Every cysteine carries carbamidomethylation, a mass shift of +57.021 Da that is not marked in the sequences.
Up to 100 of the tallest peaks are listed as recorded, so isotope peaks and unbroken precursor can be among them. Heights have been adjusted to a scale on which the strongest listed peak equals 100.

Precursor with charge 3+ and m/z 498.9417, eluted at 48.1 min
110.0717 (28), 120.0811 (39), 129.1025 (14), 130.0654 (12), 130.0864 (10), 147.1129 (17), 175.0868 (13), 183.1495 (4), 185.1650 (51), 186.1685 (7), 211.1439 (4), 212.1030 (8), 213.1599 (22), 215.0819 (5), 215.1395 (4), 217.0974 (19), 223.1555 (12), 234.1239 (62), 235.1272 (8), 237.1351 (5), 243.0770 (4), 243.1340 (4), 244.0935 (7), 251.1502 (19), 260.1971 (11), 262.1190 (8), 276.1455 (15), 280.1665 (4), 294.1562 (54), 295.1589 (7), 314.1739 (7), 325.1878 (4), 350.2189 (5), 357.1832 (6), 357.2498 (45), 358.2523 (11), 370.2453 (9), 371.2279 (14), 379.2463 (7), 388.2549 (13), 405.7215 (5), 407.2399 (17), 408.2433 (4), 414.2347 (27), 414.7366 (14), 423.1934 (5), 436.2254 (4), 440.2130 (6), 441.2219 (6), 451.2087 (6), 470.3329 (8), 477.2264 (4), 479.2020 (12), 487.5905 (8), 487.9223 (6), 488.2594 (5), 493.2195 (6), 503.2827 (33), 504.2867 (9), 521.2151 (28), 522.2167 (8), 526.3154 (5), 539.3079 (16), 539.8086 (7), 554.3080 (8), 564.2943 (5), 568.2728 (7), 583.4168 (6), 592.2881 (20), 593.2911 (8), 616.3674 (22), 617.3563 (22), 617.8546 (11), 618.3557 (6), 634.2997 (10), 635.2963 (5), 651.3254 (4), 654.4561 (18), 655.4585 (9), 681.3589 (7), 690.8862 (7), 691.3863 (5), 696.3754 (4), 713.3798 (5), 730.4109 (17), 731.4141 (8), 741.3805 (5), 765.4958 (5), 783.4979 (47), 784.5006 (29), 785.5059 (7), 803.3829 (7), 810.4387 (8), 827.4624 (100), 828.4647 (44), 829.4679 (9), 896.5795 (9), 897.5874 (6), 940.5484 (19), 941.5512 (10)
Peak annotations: 147.1129 = y1 | 260.1971 = y2 | 388.2549 = y3 | 503.2827 = y4 | 616.3674 = y5 | 730.4109 = y6 | 827.4624 = y7 | 414.2347 = y7++ | 940.5484 = y8 | 539.3079 = y9++ | 617.3563 = y11++ | 690.8862 = y12++ | 262.1190 = b2 | 129.1025 = y1-H2O | 130.0864 = y1-NH3 | 370.2453 = y3-H2O | 371.2279 = y3-NH3 | 713.3798 = y6-NH3 | 810.4387 = y7-NH3 | 405.7215 = y7-NH3++ | 651.3254 = b6-NH3 | 234.1239 = a2 | 183.1495 = int LP-CO | 211.1439 = int LP | 212.1030 = int PN | 223.1555 = int HL-CO | 237.1351 = int VH | 244.0935 = int DQ | 251.1502 = int HL | 294.1562 = int GVH | 325.1878 = int LPN | 350.2189 = int VHL | 407.2399 = int GVHL | 440.2130 = int PNLD | 441.2219 = int FGVH | 568.2728 = int PNLDQ | 681.3589 = int PNLDQL | 110.0717 = immonium H | 120.0811 = immonium F | 235.1272 = a2 M+1 | 295.1589 = int GVH M+1 | 408.2433 = int GVHL M+1 | 414.7366 = y7++ M+1 | 504.2867 = y4 M+1 | 539.8086 = y9++ M+1 | 617.8546 = y11++ M+1 | 618.3557 = y11++ M+2 | 691.3863 = y12++ M+1 | 731.4141 = y6 M+1 | 828.4647 = y7 M+1 | 829.4679 = y7 M+2 | 941.5512 = y8 M+1
Peptide: NFGVHLPNLDQLK (prob. 99%)
Calculated mass: 1493.7991 Da; Precursor mass error: +2.8 ppm; Bonds covered: 11 of 12; Source protein: Leucine-rich repeat-containing protein 56 (LRRC56, Q8IYG6); Location: 87-99

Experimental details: Sample organism: Homo sapiens. Fragmentation was carried out by HCD.